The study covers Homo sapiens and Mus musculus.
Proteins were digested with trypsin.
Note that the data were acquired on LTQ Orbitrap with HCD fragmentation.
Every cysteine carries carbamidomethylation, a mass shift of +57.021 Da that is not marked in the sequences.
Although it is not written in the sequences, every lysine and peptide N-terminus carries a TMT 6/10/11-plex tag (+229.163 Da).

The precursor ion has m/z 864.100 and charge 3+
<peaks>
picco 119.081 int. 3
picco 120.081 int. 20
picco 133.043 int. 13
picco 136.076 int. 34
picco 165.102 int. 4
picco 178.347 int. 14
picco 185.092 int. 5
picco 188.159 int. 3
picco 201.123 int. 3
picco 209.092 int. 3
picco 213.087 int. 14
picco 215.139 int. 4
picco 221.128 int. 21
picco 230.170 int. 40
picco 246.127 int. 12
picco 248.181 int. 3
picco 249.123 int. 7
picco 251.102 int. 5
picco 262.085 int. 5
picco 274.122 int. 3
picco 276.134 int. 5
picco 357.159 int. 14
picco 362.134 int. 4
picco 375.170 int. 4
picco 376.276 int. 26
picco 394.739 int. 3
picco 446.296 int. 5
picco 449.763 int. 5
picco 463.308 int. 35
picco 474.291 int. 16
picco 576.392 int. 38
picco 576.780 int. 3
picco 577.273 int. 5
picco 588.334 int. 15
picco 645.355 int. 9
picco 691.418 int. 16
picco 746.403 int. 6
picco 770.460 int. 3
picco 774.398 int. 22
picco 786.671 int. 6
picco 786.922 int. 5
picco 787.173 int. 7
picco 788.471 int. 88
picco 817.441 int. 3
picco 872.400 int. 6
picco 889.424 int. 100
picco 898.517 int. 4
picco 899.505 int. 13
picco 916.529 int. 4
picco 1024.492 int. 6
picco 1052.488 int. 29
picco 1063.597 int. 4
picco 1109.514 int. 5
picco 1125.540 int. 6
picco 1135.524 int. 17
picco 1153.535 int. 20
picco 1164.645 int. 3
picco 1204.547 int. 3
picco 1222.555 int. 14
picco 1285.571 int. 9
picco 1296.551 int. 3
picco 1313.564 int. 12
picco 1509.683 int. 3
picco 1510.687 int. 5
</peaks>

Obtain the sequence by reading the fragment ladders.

The neutral mass of the precursor (m/z 864.100, 3+) is 2589.278 Da.

y ions in order from the C-terminus, measured from water plus a proton (19.018):
y1 376.276: +357.258 = K(+229.16)
y2 463.308: +87.032 = S
y3 576.392: +113.084 = L/I
y4 691.418: +115.026 = D
y5 788.471: +97.053 = P
y6 916.529: +128.058 = Q
y7 1063.597: +147.068 = F
y8 1164.645: +101.048 = T
Final y -> MH+: 1425.64 = residues left unassigned

Reading the b ions from the N-terminus, with a proton (1.007) as the start:
b2 474.291: +473.284 = a gap that fits F + P, or L/I + M, after taking off the terminal +229.16 (order open)
b3 588.334: +114.043 = N
b4 645.355: +57.021 = G
b5 774.398: +129.043 = E
b6 889.424: +115.026 = D
b7 1052.488: +163.064 = Y
b8 1153.535: +101.047 = T
b9 1313.564: +160.029 = C(+57.02)

Across the two ladders, b 1313.564 to the complement of y 1164.645: 113.08 = L/I

So far the sequence reads <473.284>NGEDYTCLTFQPDLSK, with masses in place of the unread parts. L stands for leucine or isoleucine, which have the same mass.

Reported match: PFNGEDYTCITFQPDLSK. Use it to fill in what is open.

(+229.16)-PF accounts for the 473.284 gap (calc. 473.284).
The peptide's calculated mass is 2589.283 Da.

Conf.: near certain
Fragment annotation: 120.081 immonium F | 133.043 immonium C(cam) | 136.076 immonium Y | 185.092 internal-PD-28 | 201.123 internal-LS | 213.087 internal-PD | 215.139 internal-IT | 221.128 internal-TF-28 | 230.170 whole tag | 246.127 internal-CI-28 | 249.123 internal-TF | 262.085 internal-TC | 274.122 internal-CI | 276.134 internal-FQ | 357.159 internal-TCI-18 | 375.170 internal-TCI | 376.276 y1 | 394.739 y5^2+ | 446.296 a2 | 449.763 y6-18^2+ | 463.308 y2 | 474.291 b2 | 576.392 y3 | 588.334 b3 | 645.355 b4 | 691.418 y4 | 746.403 a5 | 770.460 y5-18 | 774.398 b5 | 788.471 y5 | 872.400 b6-17 | 889.424 b6 | 898.517 y6-18 | 899.505 y6-17 | 916.529 y6 | 1024.492 a7 | 1052.488 b7 | 1063.597 y7 | 1125.540 a8 | 1135.524 b8-18 | 1153.535 b8 | 1164.645 y8 | 1285.571 a9 | 1296.551 b9-17 | 1313.564 b9 | 1509.683 b11-18 | 1510.687 b11-18 isotope